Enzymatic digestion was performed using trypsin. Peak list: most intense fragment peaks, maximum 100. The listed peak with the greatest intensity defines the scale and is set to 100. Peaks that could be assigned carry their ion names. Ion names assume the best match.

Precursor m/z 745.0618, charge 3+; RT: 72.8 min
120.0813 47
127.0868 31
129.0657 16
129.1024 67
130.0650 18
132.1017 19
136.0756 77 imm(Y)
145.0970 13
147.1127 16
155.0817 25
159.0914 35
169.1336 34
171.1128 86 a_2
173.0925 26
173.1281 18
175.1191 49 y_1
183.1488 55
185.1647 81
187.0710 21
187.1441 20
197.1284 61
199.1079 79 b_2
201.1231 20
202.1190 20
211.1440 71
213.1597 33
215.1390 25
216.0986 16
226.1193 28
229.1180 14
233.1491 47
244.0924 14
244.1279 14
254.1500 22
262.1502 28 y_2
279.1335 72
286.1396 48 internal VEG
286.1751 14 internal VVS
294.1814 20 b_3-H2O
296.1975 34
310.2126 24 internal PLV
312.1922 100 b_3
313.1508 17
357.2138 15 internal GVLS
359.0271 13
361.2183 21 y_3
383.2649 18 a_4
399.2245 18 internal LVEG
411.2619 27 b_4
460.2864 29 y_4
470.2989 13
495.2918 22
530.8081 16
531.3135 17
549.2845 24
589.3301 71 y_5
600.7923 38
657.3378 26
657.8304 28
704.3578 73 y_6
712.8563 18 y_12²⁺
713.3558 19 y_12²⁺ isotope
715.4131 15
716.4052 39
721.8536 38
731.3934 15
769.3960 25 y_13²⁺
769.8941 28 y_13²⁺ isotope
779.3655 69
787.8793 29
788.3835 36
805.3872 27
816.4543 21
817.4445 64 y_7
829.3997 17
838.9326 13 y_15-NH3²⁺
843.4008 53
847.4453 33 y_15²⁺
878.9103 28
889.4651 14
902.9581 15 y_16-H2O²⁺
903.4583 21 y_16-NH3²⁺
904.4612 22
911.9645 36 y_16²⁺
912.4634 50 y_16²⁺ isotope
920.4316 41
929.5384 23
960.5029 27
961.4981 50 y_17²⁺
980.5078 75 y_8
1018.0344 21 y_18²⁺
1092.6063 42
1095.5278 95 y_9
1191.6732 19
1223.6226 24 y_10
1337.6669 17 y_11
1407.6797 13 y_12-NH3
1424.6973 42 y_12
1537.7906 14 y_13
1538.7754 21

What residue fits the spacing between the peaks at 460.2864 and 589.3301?
The distance between the peaks is 129.0437, which fits the residue mass of glutamate (E), 129.0426.

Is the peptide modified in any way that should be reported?
None to report.

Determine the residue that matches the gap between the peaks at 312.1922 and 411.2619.
The spacing of 99.0697 matches valine (V), whose residue mass is 99.0684.

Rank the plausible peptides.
{"TPLVEGVLSNKDYLDEVVSR": 0.99}

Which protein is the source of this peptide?
Cinnamyl-alcohol dehydrogenase family/CAD family (PTSG_01107, F2U0U2, Salpingoeca rosetta), residues 525 to 544.

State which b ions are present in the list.
b2, b3 and b4.